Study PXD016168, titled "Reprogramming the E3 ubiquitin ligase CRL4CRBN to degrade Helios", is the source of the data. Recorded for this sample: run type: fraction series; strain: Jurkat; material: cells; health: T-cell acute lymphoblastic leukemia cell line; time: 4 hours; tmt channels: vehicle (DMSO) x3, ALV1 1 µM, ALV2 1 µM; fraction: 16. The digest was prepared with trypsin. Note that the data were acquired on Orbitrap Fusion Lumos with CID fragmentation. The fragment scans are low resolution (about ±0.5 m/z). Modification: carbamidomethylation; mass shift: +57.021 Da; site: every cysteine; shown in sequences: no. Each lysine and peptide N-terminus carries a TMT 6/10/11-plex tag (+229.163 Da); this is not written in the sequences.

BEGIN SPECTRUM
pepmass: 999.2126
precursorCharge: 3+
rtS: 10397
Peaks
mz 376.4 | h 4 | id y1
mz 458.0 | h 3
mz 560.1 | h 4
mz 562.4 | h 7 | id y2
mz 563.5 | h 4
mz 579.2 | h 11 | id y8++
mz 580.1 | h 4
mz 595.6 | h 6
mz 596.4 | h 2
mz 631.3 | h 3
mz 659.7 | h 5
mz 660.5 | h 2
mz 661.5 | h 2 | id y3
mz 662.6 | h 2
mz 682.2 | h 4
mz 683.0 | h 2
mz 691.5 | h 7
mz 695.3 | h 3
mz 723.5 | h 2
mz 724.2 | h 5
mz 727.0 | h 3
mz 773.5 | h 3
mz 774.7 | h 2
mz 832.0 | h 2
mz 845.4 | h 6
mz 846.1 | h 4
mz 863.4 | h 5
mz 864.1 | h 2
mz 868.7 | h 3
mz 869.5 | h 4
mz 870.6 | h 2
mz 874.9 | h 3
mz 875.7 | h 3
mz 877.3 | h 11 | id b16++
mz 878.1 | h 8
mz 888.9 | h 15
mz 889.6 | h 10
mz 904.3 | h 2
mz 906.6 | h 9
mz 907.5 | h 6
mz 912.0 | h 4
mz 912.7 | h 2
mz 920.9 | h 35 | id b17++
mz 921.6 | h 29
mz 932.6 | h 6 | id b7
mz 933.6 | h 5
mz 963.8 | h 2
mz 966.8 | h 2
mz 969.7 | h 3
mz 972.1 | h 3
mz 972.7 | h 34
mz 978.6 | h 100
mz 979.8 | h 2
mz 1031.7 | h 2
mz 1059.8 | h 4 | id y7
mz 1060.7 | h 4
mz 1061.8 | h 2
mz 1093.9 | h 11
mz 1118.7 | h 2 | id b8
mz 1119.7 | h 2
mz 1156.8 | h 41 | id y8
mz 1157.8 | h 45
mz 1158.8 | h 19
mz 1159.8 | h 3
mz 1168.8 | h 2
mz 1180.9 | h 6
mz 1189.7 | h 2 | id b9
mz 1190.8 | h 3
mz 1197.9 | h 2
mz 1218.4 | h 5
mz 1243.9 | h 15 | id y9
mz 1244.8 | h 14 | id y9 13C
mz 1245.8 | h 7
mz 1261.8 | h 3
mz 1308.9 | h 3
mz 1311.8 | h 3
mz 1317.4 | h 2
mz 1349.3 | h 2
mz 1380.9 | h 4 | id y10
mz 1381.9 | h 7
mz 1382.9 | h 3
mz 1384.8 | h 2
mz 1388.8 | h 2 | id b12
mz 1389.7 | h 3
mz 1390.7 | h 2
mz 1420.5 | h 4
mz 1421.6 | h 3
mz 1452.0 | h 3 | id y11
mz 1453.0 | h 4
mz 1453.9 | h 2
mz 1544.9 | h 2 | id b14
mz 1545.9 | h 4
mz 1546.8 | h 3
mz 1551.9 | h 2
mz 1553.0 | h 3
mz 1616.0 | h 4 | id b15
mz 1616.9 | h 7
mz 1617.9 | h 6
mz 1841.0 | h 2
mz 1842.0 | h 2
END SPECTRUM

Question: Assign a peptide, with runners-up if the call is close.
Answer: AGQM(ox)VTVWAAGAGVAHSPPSTLVWK
Posterior probability: 99%

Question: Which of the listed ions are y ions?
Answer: y1, y2, y3, y7, y8, y9, y10 and y11.